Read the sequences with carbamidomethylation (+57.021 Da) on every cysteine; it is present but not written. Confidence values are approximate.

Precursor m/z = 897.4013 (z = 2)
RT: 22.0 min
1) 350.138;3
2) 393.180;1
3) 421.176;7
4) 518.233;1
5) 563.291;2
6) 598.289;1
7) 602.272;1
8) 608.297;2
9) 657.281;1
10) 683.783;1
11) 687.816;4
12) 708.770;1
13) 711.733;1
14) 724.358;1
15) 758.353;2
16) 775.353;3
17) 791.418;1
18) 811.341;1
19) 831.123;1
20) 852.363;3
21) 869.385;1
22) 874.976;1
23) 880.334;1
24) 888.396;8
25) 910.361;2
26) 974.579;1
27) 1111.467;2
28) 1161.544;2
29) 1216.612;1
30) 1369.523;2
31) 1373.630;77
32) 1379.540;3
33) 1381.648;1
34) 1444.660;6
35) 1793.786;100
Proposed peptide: YDAAPN(+0.98)GDLTQEDIDR, probability 85%
Precursor mass error: +7.2 ppm
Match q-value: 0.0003
Measured neutral mass: 1792.788 Da
Identified fragments: 350.138 b3, 393.180 a4, 421.176 b4, 518.233 b5, 758.353 y14++, 775.353 y6, 888.396 parent-H2O++, 1161.544 y10, 1373.630 y12, 1444.660 y13, 1793.786 parent

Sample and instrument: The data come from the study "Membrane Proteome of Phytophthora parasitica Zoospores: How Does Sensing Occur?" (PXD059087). This sample is of Phytophthora nicotianae origin. The sample: material: zoospore flagella membrane fraction; time: zoospore stage; medium: V8 liquid medium, then 2% water agar for 7 days, zoospores released in water; extract: membrane-enriched (Mem-PER), SDS-PAGE gel band in-gel tryptic digest. enzyme=trypsin. Recorded on timsTOF Pro.